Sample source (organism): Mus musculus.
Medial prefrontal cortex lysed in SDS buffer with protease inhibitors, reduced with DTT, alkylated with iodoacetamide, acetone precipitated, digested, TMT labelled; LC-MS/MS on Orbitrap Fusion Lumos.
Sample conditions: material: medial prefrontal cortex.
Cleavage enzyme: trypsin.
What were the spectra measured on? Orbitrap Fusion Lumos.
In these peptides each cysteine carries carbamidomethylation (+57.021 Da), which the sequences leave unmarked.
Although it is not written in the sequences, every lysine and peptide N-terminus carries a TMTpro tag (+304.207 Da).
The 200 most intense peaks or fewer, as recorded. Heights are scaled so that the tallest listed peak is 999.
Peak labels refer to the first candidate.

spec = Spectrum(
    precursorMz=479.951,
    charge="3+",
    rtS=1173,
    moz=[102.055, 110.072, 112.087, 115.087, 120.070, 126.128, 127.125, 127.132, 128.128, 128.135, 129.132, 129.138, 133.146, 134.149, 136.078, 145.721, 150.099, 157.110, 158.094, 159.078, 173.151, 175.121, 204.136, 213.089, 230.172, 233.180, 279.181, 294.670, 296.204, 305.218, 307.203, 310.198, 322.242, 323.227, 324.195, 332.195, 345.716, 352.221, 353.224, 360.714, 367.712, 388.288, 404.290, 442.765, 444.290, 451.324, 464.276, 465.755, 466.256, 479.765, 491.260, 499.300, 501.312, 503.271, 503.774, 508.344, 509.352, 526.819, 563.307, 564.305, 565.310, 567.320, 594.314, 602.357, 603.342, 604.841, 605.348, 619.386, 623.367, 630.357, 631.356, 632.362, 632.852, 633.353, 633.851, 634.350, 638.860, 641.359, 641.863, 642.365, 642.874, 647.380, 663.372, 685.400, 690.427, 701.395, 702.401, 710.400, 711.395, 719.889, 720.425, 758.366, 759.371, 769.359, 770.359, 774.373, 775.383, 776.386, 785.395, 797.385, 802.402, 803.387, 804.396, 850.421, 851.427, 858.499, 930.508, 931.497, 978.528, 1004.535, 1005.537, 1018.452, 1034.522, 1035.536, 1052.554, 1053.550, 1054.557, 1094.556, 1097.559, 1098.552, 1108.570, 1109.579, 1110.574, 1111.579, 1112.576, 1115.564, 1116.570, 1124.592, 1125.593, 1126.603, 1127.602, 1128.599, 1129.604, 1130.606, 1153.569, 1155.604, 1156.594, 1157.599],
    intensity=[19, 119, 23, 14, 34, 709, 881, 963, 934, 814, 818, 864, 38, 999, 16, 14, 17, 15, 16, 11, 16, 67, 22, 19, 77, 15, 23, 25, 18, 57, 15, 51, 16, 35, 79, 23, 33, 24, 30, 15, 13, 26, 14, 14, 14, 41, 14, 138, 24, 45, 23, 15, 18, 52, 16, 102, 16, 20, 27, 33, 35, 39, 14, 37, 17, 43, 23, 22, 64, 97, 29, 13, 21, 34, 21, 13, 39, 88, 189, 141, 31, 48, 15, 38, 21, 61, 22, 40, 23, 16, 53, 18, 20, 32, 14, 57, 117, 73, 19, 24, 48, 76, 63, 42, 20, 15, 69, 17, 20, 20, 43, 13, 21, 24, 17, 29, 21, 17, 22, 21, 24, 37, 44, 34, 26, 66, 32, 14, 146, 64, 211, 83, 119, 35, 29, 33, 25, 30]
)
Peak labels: 102.055 is Imm-E, 112.087 is Imm-R-NH3, 126.128 is reporter, 127.125 is reporter, 127.132 is reporter, 128.128 is reporter, 128.135 is reporter, 129.132 is reporter, 129.138 is reporter, 133.146 is reporter, 134.149 is reporter, 305.218 is intact tag, 324.195 is b3++, 360.714 is y4++, 451.324 is y1, 465.755 is b6++, 466.256 is b6++ iso1, 501.312 is b2-NH3, 508.344 is y2, 509.352 is y2 iso1, 619.386 is a3, 623.367 is y3, 630.357 is b3-NH3, 631.356 is b3-NH3 iso1, 632.362 is b3-NH3 iso2, 647.380 is b3, 701.395 is b4-NH3, 702.401 is b4-NH3 iso1, 720.425 is y4, 930.508 is b6
Interpretation: RGEAPDGK - almost certain
Mods: only the fixed ones
Formula: C49[13C]14H106N14[15N]4O19
Explained intensity: 67%
Taxon: Mus musculus
Neutral mass: 1436.831 Da
Stretches of unproven order: R1-E3